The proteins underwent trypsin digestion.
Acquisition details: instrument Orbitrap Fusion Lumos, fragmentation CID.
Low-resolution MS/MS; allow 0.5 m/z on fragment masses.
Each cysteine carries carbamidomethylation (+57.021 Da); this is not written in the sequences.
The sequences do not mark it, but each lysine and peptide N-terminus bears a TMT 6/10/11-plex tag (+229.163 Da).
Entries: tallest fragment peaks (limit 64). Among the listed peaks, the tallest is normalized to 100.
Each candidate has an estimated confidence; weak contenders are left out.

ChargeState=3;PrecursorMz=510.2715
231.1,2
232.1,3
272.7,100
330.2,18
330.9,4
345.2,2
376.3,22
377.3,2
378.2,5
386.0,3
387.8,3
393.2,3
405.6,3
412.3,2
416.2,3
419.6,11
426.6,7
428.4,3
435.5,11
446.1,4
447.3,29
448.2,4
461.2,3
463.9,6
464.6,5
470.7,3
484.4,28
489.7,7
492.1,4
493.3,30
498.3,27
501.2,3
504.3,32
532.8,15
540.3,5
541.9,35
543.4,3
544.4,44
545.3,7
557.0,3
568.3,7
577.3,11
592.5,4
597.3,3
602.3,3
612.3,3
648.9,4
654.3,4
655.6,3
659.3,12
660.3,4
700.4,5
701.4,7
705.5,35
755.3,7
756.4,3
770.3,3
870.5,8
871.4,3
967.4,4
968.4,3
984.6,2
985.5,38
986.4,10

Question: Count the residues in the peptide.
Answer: Residues: 10.

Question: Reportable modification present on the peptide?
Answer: No, there is none to report.

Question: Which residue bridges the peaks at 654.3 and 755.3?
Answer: The residue matching the gap of 101.0 is threonine (T), residue mass 101.0.

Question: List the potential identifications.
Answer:
#1 YFGGTDDPAK | 0.99

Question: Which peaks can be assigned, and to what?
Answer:
y3(2+) 272.7
y4(2+) 330.2
y1 376.3
y1 isotope 377.3
b5(2+) 378.2
y5(2+) 387.8
b1 393.2
y2 447.3
y2 isotope 448.2
b7-H2O(2+) 484.4
b7(2+) 493.3
precursor-H2O(3+) 504.3
b8-H2O(2+) 532.8
b2 540.3
b8(2+) 541.9
y3 544.4
y3 isotope 545.3
b9(2+) 577.3
b3 597.3
b4 654.3
y4 659.3
y4 isotope 660.3
b5 755.3
b5 isotope 756.4
b6 870.5
b6 isotope 871.4
b7 985.5
b7 isotope 986.4

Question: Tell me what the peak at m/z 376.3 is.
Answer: m/z 376.3, ion y1, the last residue (K), charge 1+.